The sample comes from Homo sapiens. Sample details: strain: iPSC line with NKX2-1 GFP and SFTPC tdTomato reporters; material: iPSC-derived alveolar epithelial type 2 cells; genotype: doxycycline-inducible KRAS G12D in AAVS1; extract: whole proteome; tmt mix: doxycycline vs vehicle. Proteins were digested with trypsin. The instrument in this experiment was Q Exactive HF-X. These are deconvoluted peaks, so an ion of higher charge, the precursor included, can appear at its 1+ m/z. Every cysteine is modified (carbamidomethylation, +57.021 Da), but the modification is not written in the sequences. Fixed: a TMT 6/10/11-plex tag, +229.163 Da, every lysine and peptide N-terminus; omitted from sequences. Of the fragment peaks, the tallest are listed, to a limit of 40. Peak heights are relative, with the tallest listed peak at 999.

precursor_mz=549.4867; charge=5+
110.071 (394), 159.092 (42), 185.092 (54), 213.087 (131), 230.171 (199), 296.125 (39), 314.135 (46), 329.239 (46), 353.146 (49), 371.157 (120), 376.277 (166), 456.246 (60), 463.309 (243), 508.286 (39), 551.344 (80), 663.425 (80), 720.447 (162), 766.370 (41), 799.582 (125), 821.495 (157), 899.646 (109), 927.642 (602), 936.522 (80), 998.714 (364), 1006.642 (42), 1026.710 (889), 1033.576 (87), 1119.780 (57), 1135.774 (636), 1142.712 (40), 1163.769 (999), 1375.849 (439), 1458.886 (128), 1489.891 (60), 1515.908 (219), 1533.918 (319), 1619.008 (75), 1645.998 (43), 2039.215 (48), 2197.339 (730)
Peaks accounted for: 766.37 -> y7+ | 110.07 -> imm(H) | 159.09 -> imm(W) | 230.17 -> tag ion
Shortlist: {"AVHKEFQQNNWHAVGCGFR": "60%", "GQSDKMNTDDLENSSVTSK": "15%"}
More than one peptide fits the precursor and some of the fragments.